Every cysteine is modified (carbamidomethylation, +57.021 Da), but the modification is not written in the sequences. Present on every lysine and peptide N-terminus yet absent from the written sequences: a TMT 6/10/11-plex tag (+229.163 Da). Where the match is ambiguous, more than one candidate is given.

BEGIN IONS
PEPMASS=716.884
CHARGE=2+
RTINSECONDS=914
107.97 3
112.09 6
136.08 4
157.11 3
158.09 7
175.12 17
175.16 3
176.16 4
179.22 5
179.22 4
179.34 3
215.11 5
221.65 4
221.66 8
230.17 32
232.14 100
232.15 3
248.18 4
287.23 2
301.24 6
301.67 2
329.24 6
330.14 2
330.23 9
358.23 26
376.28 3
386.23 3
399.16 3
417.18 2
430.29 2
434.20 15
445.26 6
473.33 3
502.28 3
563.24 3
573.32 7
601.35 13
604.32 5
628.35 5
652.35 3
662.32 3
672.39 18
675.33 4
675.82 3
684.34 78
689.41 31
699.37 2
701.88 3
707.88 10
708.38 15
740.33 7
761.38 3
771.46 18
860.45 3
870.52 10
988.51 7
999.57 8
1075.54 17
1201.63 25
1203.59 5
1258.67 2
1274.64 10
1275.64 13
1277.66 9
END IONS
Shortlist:
#1 QSGAVVVESDGR [0.99]
Mods: only the fixed ones | Formula: C56[13C]4H102N17[15N]O22 | Calculated monoisotopic mass: 1431.7521 Da | Intensity explained: 58% | Cleavages seen: 10 of 11 | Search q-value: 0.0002 | Order not shown by the fragments: S9-D10
Peak identities:
| m/z | ion |
|---|---|
| 112.09 | R-NH3 immonium |
| 157.11 | y1-H2O |
| 158.09 | y1-NH3 |
| 175.12 | y1 |
| 215.11 | y2-NH3 |
| 230.17 | intact tag |
| 232.14 | y2 |
| 330.14 | y3-NH3 |
| 330.23 | a1 |
| 358.23 | b1 |
| 417.18 | y4-NH3 |
| 434.20 | y4 |
| 445.26 | b2 |
| 502.28 | b3 |
| 563.24 | y5 |
| 573.32 | b4 |
| 672.39 | b5 |
| 707.88 | parent-H2O++ |
| 708.38 | parent-NH3++ |
| 761.38 | y7 |
| 771.46 | b6 |
| 860.45 | y8 |
| 870.52 | b7 |
| 988.51 | y10 |
| 999.57 | b8 |
| 1075.54 | y11 |
| 1201.63 | b10 |

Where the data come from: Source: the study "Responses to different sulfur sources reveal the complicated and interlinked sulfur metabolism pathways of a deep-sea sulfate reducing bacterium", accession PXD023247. The origin of the sample is Oceanidesulfovibrio marinus. Sample conditions: run type: fraction series; strain: CS1; material: cells. Digestion was done with trypsin. Acquisition: HCD on Q Exactive Plus.